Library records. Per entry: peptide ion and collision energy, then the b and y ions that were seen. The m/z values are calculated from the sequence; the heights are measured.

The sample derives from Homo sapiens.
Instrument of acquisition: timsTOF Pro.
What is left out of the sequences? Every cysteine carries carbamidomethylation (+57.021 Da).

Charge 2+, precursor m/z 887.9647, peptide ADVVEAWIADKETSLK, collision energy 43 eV
[260.197]=0.460 (y_2)
[347.229]=0.745 (y_3)
[385.208]=0.615 (b_4)
[448.277]=0.863 (y_4)
[514.251]=0.360 (b_5)
[577.319]=0.876 (y_5)
[585.288]=0.435 (b_6)
[705.414]=0.596 (y_6)
[771.367]=0.553 (b_7)
[820.441]=0.348 (y_7)
[884.451]=0.422 (b_8)
[891.478]=0.578 (y_8)
[1004.562]=0.410 (y_9)
[1070.515]=1.000 (b_10)
[1190.642]=0.130 (y_10)
[1261.679]=0.273 (y_11)
[1390.721]=0.913 (y_12)

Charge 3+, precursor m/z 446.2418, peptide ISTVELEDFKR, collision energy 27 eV
[303.214]=0.426 (y_2)
[450.282]=0.676 (y_3)
[565.309]=0.784 (y_4)
[568.801]=1.000 (y_9++)
[612.317]=0.885 (y_10++)
[694.352]=0.534 (y_5)
[807.436]=0.764 (y_6)
[936.479]=0.966 (y_7)
[1035.547]=0.507 (y_8)

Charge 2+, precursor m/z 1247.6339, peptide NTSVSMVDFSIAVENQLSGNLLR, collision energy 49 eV
[288.203]=1.000 (y_2)
[572.352]=0.661 (y_5)
[659.383]=0.628 (y_6)
[719.339]=0.868 (b_7)
[834.366]=0.455 (b_8)
[900.526]=0.273 (y_8)
[981.435]=0.174 (b_9)
[1014.569]=0.421 (y_9)
[1143.612]=0.413 (y_10)
[1181.551]=0.760 (b_11)
[1242.680]=0.620 (y_11)
[1252.588]=0.488 (b_12)
[1313.717]=0.165 (y_12)

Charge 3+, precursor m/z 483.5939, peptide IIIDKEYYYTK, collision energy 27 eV
[411.224]=0.369 (y_3)
[433.700]=0.176 (y_6++)
[455.286]=0.341 (b_4)
[497.748]=0.841 (y_7++)
[555.261]=0.557 (y_8++)
[574.287]=0.341 (y_4)
[611.803]=0.500 (y_9++)
[712.424]=0.273 (b_6)
[737.350]=0.330 (y_5)
[866.393]=0.386 (y_6)
[994.488]=0.659 (y_7)
[1038.551]=0.364 (b_8)
[1109.515]=1.000 (y_8)

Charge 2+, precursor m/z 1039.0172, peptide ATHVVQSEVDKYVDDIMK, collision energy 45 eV
[409.219]=0.953 (b_4)
[508.288]=0.557 (b_5)
[636.346]=1.000 (b_6)
[852.421]=0.943 (b_8)
[883.423]=0.519 (y_7)
[1066.516]=0.519 (b_10)
[1126.545]=0.896 (y_9)
[1441.688]=0.302 (y_12)

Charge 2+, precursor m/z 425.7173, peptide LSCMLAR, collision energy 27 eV
[246.156]=0.717 (y_2)
[359.240]=0.836 (y_3)
[490.281]=1.000 (y_4)
[650.311]=0.824 (y_5)
[737.343]=0.705 (y_6)

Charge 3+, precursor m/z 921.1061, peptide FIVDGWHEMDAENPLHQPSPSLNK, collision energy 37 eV
[435.738]=0.611 (y_8++)
[461.272]=0.299 (y_4)
[475.255]=0.706 (b_4)
[504.267]=0.313 (y_9++)
[558.325]=0.427 (y_5)
[609.336]=0.545 (y_11++)
[615.766]=0.474 (b_10++)
[666.357]=1.000 (y_12++)
[718.356]=0.692 (b_6)
[742.409]=0.664 (y_7)
[766.397]=0.787 (y_14++)
[821.354]=0.251 (b_14++)
[870.468]=0.436 (y_8)
[946.425]=0.398 (b_16++)
[984.457]=0.175 (b_8)
[1007.527]=0.303 (y_9)
[1010.455]=0.355 (b_17++)
[1022.481]=0.318 (y_18++)
[1144.032]=0.417 (y_20++)
[1201.545]=0.379 (y_21++)
[1230.525]=0.199 (b_10)
[1251.079]=0.398 (y_22++)
[1251.081]=0.365 (b_22++)
[1430.604]=0.043 (b_12)
[1460.749]=0.256 (y_13)
[1531.786]=0.284 (y_14)

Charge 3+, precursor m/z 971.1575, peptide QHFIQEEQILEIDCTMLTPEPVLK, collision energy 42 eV
[260.197]=0.188 (y_2)
[413.193]=0.135 (b_3)
[456.318]=0.286 (y_4)
[456.714]=0.235 (b_7++)
[514.296]=0.231 (y_9++)
[520.743]=0.144 (b_8++)
[526.277]=0.109 (b_4)
[577.285]=0.135 (b_9++)
[633.828]=0.186 (b_10++)
[644.836]=0.177 (y_11++)
[654.336]=0.046 (b_5)
[682.413]=1.000 (y_6)
[698.349]=0.211 (b_11++)
[754.891]=0.304 (b_12++)
[783.378]=0.215 (b_6)
[783.461]=0.630 (y_7)
[812.404]=0.253 (b_13++)
[896.545]=0.242 (y_8)
[912.421]=0.135 (b_7)
[936.496]=0.120 (y_16++)
[942.943]=0.149 (b_15++)
[1008.464]=0.133 (b_16++)
[1027.586]=0.148 (y_9)
[1040.480]=0.113 (b_8)
[1065.006]=0.177 (b_17++)
[1115.530]=0.107 (b_18++)
[1128.633]=0.131 (y_10)
[1153.564]=0.229 (b_9)
[1266.648]=0.117 (b_10)
[1288.664]=0.060 (y_11)
[1326.638]=0.133 (b_22++)
[1395.690]=0.109 (b_11)
[1403.691]=0.064 (y_12)
[1508.774]=0.086 (b_12)
[1516.775]=0.131 (y_13)
[1645.818]=0.133 (y_14)

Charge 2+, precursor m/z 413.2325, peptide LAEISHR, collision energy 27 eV
[312.178]=0.292 (y_2)
[314.171]=0.894 (b_3)
[399.210]=0.947 (y_3)
[512.294]=1.000 (y_4)
[641.337]=0.805 (y_5)
[712.374]=0.717 (y_6)

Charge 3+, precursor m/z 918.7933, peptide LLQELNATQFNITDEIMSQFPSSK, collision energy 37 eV
[321.177]=0.287 (y_3)
[355.234]=0.427 (b_3)
[418.230]=0.364 (y_4)
[456.218]=1.000 (y_8++)
[484.277]=0.329 (b_4)
[565.298]=0.755 (y_5)
[597.361]=0.357 (b_5)
[711.404]=0.531 (b_6)
[780.389]=0.469 (y_7)
[782.441]=0.420 (b_7)
[911.429]=0.524 (y_8)
[1011.547]=0.552 (b_9)
[1024.513]=0.210 (y_9)
[1153.556]=0.238 (y_10)
[1158.615]=0.259 (b_10)
[1272.658]=0.077 (b_11)
[1369.630]=0.469 (y_12)
[1482.714]=0.182 (y_13)

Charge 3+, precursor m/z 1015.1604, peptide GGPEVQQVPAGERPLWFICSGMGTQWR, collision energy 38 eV
[341.146]=0.543 (b_4)
[440.214]=0.571 (b_5)
[568.273]=0.913 (b_6)
[647.326]=0.413 (y_5)
[653.331]=0.554 (b_13++)
[671.805]=0.049 (y_11++)
[696.331]=0.989 (b_7)
[778.366]=0.707 (y_6)
[795.400]=0.821 (b_8)
[892.452]=0.141 (b_9)
[922.420]=0.158 (y_8)
[1012.485]=0.103 (y_16++)
[1082.451]=0.603 (y_9)
[1125.041]=0.560 (y_19++)
[1149.553]=0.098 (b_12)
[1174.575]=0.462 (y_20++)
[1238.604]=1.000 (y_21++)
[1302.634]=0.527 (y_22++)
[1305.655]=0.538 (b_13)

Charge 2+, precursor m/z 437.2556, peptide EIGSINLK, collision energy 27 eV
[260.197]=0.214 (y_2)
[374.240]=0.294 (y_3)
[487.324]=0.508 (y_4)
[500.271]=0.495 (b_5)
[574.356]=0.297 (y_5)
[631.377]=1.000 (y_6)
[744.461]=0.224 (y_7)

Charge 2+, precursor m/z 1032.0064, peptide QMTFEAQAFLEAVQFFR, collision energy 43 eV
[322.187]=1.000 (y_2)
[361.154]=0.812 (b_3)
[469.256]=0.812 (y_3)
[597.314]=0.414 (y_4)
[637.265]=0.481 (b_5)
[696.383]=0.316 (y_5)
[708.302]=0.602 (b_6)
[767.420]=0.188 (y_6)
[896.462]=0.617 (y_7)
[1009.547]=0.323 (y_8)
[1054.466]=0.398 (b_9)
[1156.615]=0.624 (y_9)
[1167.550]=0.451 (b_10)
[1227.652]=0.391 (y_10)
[1466.698]=0.331 (b_13)